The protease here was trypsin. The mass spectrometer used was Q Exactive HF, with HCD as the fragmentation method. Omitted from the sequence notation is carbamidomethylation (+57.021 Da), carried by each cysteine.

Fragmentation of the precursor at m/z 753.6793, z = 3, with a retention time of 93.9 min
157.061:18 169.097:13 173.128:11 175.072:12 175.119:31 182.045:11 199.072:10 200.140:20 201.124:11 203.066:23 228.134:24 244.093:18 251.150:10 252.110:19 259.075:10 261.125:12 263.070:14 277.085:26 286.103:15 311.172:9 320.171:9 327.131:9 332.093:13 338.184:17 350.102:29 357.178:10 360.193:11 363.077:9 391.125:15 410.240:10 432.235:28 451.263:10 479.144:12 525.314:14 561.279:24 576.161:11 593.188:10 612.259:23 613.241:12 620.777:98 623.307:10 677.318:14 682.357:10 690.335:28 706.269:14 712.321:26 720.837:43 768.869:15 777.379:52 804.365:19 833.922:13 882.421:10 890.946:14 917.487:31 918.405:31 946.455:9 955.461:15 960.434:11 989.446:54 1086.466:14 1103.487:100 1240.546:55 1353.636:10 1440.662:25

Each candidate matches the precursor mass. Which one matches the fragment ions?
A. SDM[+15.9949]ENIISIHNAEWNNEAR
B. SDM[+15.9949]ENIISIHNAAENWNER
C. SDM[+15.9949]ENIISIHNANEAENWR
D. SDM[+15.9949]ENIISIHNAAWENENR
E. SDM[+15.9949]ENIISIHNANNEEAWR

E
Looking at matched b and y ions, we get 19 for A, 19 for B, 20 for C, 19 for D and 22 for E.

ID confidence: 0.99
Identified fragments:
173.128,int(IS-CO)
175.072,a2
175.119,y1
200.140,int(NI-CO)
201.124,int(IS)
203.066,b2
228.134,int(NI)
244.093,int(EN)
251.150,int(IH)
252.110,int(HN)
259.075,int(M[+15.9949]E-H2O)
263.070,int(DM[+15.9949])
277.085,int(M[+15.9949]E)
286.103,b3-CH4SO
320.171,int(SIH-H2O)
332.093,b3-H2O
338.184,int(SIH)
350.102,b3
357.178,int(ENI)
432.235,y3
479.144,b4
561.279,y4
576.161,b5-NH3
593.188,b5
612.259,y10-NH3++
620.777,y10++
677.318,y11++
706.269,b6
712.321,y12-NH3++
720.837,y12++
768.869,y13-NH3++
777.379,y13++
804.365,y6
833.922,y14++
882.421,y15-NH3++
890.946,y15++
918.405,y7
946.455,y16-H2O++
955.461,y16++
989.446,y8
1086.466,y9-NH3
1103.487,y9
1240.546,y10
1353.636,y11
1440.662,y12